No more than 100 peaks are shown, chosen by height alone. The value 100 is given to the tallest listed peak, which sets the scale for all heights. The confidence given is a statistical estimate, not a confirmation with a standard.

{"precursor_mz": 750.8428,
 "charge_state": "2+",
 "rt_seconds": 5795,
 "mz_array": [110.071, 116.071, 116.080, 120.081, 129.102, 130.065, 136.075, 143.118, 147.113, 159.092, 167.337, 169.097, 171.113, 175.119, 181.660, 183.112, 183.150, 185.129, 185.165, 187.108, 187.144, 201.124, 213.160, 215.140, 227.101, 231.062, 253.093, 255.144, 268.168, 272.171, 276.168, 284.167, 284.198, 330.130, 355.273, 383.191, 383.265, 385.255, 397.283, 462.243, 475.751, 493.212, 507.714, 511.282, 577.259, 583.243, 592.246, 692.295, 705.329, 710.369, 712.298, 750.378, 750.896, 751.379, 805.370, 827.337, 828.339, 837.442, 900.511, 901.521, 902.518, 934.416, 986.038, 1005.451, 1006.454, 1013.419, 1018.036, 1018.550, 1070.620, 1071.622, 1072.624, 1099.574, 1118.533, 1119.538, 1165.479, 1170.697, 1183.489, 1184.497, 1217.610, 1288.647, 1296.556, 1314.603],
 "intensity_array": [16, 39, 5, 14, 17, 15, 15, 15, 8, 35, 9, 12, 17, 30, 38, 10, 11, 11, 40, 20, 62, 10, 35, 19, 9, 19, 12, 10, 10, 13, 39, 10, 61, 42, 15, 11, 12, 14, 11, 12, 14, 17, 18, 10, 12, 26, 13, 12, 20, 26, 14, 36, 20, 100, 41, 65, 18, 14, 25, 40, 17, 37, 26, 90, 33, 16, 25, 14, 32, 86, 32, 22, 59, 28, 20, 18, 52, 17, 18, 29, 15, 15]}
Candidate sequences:
* HDPSGFADWSTLAP 90%
Calculated mass: 1499.6681 Da
Share of listed intensity explained: 18%
Bonds covered: 6 of 13
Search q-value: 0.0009
Protein match: Conserved protein (Rv3169, O53319)
Protein positions: 361-374
Observed mass: 1499.671 Da
Peaks accounted for: y1 (116.071), y2 (187.108), b2 (253.093), b7 (712.298), b8 (827.337), b9 (1013.419), y2-H2O (169.097), b11-H2O (1183.489), b11-H2O++ (592.246), b12-H2O (1296.556), immonium H (110.071), immonium F (120.081), immonium W (159.092), b8 M+1 (828.339), b11-H2O M+1 (1184.497)
Further peaks fit a co-eluting peptide: DDVVGIDSSIILPR, 2+, precursor 749.91. Ions: y1 (175.119), b2 (231.062), y2 (272.171), b3 (330.130), y3 (385.255), y8 (900.511), y10 (1070.620)

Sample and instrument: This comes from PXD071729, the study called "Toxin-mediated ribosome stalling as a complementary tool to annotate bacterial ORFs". The sample material stems from Mycobacterium tuberculosis H37Rv. Cleaved with trypsin. Mass spectrometer: Orbitrap Eclipse.